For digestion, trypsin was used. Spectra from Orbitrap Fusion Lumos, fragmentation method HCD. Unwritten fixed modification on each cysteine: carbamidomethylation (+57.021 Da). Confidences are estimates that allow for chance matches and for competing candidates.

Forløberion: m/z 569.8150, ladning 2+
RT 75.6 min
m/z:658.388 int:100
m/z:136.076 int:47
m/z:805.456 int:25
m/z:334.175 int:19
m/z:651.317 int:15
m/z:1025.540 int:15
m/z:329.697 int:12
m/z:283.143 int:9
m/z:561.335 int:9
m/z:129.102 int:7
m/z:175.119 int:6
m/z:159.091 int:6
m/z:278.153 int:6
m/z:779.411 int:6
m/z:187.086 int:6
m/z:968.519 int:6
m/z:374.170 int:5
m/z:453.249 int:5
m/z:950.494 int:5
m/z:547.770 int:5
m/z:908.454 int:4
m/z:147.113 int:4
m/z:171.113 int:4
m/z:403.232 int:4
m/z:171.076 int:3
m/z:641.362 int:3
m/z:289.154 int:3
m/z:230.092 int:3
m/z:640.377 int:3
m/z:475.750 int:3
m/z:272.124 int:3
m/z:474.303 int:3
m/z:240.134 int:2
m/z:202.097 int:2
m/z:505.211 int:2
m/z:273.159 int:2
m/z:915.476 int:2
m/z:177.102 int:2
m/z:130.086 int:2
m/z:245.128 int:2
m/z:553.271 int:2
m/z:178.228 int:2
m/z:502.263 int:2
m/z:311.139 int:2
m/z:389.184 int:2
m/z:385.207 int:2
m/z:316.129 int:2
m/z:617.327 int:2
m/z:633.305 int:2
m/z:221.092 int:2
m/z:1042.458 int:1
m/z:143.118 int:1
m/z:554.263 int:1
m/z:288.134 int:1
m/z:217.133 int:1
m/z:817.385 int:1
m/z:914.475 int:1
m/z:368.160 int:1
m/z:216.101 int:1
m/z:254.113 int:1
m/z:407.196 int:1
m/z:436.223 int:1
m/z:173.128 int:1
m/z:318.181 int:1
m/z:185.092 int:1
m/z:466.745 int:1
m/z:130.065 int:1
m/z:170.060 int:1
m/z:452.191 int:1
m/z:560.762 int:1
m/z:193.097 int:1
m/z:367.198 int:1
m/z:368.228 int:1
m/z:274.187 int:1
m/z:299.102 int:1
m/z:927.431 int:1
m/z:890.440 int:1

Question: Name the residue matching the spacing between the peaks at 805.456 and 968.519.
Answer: The residue mass of tyrosine (Y) is 163.063, which matches the gap of 163.063.

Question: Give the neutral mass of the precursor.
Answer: That works out to 1137.615 Da: (m/z − 1.00728) × 2.

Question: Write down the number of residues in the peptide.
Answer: The peptide has 10 residues.

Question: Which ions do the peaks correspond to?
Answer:
175.119  y1
274.187  y2
474.303  y4
561.335  y5
658.388  y6
329.697  y6(2+)
805.456  y7
403.232  y7(2+)
968.519  y8
1025.540  y9
171.113  b2
334.175  b3
640.377  y6-H2O
641.362  y6-NH3
143.118  a2
185.092  int PS
193.097  int GY-CO
217.133  int FP-CO
221.092  int GY
245.128  int FP
254.113  int PSS-H2O
272.124  int PSS
283.143  int YF-CO
311.139  int YF
368.160  int GYF
385.207  int PSSI
136.076  immonium Y

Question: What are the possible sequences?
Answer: LGYFPSSIVR
Probability correct: 99%

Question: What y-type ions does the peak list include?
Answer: y1, y2, y4, y5, y6, y7, y8 and y9.

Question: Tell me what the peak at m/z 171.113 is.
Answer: The signal at m/z 171.113 corresponds to b2, namely the first 2 residues (LG), charge 1+.

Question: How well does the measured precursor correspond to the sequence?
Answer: The calculated m/z equals 569.8164; accordingly, the error equals -2.5 ppm.